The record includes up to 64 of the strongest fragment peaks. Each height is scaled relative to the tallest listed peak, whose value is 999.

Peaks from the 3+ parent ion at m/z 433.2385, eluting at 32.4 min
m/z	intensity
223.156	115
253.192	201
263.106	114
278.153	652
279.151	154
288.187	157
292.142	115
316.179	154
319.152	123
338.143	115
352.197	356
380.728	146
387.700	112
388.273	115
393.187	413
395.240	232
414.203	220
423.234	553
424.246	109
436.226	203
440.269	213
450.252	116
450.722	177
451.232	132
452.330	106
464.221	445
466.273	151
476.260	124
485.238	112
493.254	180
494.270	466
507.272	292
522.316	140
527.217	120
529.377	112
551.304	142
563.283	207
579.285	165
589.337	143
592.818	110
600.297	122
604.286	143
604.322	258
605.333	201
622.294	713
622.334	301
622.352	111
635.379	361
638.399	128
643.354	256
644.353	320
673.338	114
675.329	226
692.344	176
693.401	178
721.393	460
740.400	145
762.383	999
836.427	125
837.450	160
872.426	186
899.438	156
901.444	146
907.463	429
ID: IATLHAQVADMK, 0.99
Modified residues: none
Elemental formula: C56H96N16O17S
Calculated monoisotopic mass: 1296.6860 Da
Precursor error: +5.9 ppm
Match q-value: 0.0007
From protein: Myosin-9 (MYH9, P35579)
Residues: 1359-1370
Specificity: one end was not made by the enzyme
Residues the ladder does not order: A2-L4, A6-Q7, M11-K12
Fragment matches:
  278.153 y2
  352.197 internal TLH
  393.187 y3
  423.234 internal ATLH
  464.221 y4
  563.283 y5
  589.337 b6-H2O
  592.818 y11++
  673.338 y6-H2O
  762.383 y7
  899.438 y8

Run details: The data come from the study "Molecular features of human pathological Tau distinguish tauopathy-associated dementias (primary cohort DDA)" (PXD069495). The analysed material came from Homo sapiens. Sample details: material: cerebral cortex; clinical group: chronic traumatic encephalopathy; extract: sarkosyl-insoluble fraction. Enzymatic digestion was performed using trypsin. The instrument used was timsTOF Pro.